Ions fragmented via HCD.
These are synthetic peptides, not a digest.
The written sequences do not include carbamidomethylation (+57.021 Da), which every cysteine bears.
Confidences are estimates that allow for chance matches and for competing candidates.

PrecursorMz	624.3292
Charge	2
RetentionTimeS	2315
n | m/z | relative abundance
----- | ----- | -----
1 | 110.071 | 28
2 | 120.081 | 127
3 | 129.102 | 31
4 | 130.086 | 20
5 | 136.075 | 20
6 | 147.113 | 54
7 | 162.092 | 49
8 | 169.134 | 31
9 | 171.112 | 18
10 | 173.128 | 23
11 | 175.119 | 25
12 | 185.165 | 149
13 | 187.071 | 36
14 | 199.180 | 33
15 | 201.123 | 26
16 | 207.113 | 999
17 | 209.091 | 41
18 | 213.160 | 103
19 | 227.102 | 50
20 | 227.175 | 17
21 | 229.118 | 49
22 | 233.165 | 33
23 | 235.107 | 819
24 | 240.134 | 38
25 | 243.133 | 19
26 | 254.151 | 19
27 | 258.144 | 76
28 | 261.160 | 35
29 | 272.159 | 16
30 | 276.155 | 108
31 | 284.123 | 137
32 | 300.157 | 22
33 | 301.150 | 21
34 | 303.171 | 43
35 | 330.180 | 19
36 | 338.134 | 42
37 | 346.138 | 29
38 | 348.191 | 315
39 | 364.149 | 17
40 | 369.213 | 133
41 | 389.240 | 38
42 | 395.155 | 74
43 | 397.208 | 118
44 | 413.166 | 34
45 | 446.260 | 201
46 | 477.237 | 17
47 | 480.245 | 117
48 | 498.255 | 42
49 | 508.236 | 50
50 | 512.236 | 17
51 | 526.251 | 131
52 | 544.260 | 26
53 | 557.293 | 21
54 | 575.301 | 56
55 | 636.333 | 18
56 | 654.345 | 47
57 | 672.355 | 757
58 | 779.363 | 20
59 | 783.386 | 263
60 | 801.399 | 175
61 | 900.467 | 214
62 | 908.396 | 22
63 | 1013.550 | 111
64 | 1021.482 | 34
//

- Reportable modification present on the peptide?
  Negative.

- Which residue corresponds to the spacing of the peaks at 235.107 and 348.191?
  Observed difference: 113.084. Matching residue: leucine or isoleucine (L/I). Residue mass: 113.084.

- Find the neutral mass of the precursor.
  By the relation M = (m/z − 1.00728) × 2, M is 1246.644 Da.

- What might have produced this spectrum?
  SFLVEPEGIEK 99%

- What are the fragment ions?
  imm(F) (120.08); y_1-H2O (129.10); y_1-NH3 (130.09); y_1 (147.11); internal GI (171.11); internal LV-CO (185.17); internal EG (187.07); internal VE-CO (201.12); a_2 (207.11); internal EP-H2O (209.09); internal LV (213.16); internal EP (227.10); internal VE (229.12); internal FL-CO (233.17); b_2 (235.11); internal IE (243.13); y_2-H2O (258.14); internal FL (261.16); y_2 (276.16); internal PEG (284.12); internal EGI (300.16); b_3-H2O (330.18); b_3 (348.19); y_3 (389.24); internal PEGI (397.21); internal EPEG (413.17); y_4 (446.26); internal PEGIE (526.25); y_5-H2O (557.29); y_5 (575.30); y_6-H2O (654.35); y_6 (672.36); y_7-H2O (783.39); y_7 (801.40); y_8 (900.47); y_9 (1013.55)

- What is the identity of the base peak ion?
  The ion observed at m/z 207.113 is a_2. It represents the first 2 residues (SF), charge 1+, minus CO.

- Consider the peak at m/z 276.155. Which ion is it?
  m/z 276.155 is assigned as y_2, that is, the last 2 residues (EK), charge 1+.

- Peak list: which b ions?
  b2 and b3.